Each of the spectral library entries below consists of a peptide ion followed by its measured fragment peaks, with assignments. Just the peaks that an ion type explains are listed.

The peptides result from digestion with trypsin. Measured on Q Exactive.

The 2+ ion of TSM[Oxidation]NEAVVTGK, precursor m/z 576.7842
* 102.0556 -> I=39 "imm. E"
* 129.1028 -> I=286 "y1-H2O"
* 130.0869 -> I=96 "y1-NH3"
* 147.1132 -> I=231 "y1"
* 161.0925 -> I=266 "a2"
* 171.0768 -> I=117 "b2-H2O"
* 186.1238 -> I=100 "y2-H2O"
* 187.1085 -> I=44 "y2-NH3"
* 189.0875 -> I=119 "b2"
* 204.1349 -> I=446 "y2"
* 217.0643 -> I=27 "internal SM[Oxidation]-H2O"
* 235.0753 -> I=38 "internal SM[Oxidation]"
* 244.0934 -> I=177 "internal NE"
* 262.0859 -> I=123 "internal M[Oxidation]N"
* 305.1827 -> I=1000 "y3"
* 315.1308 -> I=182 "internal NEA"
* 391.1269 -> I=38 "internal M[Oxidation]NE"
* 404.2513 -> I=459 "y4"
* 414.2002 -> I=76 "internal NEAV"
* 503.3193 -> I=145 "y5"
* 574.3523 -> I=325 "y6"
* 703.3962 -> I=80 "y7"
* 817.4360 -> I=297 "y8"
Confidence: confident